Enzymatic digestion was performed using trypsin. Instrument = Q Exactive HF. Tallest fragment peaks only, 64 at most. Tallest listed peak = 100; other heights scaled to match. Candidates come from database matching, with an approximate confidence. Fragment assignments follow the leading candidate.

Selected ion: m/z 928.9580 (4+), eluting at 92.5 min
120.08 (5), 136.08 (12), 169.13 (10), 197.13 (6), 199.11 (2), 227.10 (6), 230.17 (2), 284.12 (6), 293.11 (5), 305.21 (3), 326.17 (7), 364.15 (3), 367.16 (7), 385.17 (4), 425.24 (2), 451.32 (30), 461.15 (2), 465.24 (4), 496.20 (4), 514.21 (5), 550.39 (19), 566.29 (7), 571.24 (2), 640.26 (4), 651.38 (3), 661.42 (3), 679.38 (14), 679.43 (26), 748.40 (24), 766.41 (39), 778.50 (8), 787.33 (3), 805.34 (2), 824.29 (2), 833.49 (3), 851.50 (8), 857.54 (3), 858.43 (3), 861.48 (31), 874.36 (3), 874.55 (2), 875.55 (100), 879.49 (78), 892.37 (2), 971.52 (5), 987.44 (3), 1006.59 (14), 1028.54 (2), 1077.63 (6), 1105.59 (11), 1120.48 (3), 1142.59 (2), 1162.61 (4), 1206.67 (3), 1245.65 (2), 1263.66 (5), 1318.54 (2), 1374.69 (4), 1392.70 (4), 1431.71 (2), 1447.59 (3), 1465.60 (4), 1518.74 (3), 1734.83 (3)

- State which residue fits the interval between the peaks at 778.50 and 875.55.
  The residue matching the gap of 97.05 is proline (P), residue mass 97.05.

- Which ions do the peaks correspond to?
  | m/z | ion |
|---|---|
| 451.32 | y1 |
| 550.39 | y2 |
| 679.43 | y3 |
| 778.50 | y4 |
| 875.55 | y5 |
| 1006.59 | y6 |
| 1077.63 | y7 |
| 1206.67 | y8 |
| 465.24 | b1 |
| 566.29 | b2 |
| 679.38 | b3 |
| 766.41 | b4 |
| 879.49 | b5 |
| 1105.59 | b7 |
| 1162.61 | b8 |
| 1263.66 | b9 |
| 1392.70 | b10 |
| 661.42 | y3-18 |
| 857.54 | y5-18 |
| 748.40 | b4-18 |
| 861.48 | b5-18 |
| 1245.65 | b9-18 |
| 1374.69 | b10-18 |
| 1431.71 | b11-18 |
| 1518.74 | b12-18 |
| 651.38 | a3 |
| 851.50 | a5 |
| 169.13 | internal PV-28 |
| 197.13 | internal PV |
| 199.11 | internal PE-28 |
| 227.10 | internal PE |
| 284.12 | internal PEG |
| 293.11 | internal EY |
| 326.17 | internal PVE |
| 364.15 | internal YEA |
| 385.17 | internal PEGT |
| 425.24 | internal PVEV |
| 461.15 | internal DSEE |
| 514.21 | internal PEGTE |
| 571.24 | internal PEGTEG |
| 120.08 | imm F |
| 136.08 | imm Y |
| 305.21 | cleaved tag |

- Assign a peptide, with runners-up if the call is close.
  * [TMTpro]-C[Carbamidomethyl]TLSLPEGTEGSFSIDSEEYEAMPVEVK[TMTpro], probability 99%

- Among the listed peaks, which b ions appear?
  b1, b2, b3, b4, b5, b7, b8, b9 and b10.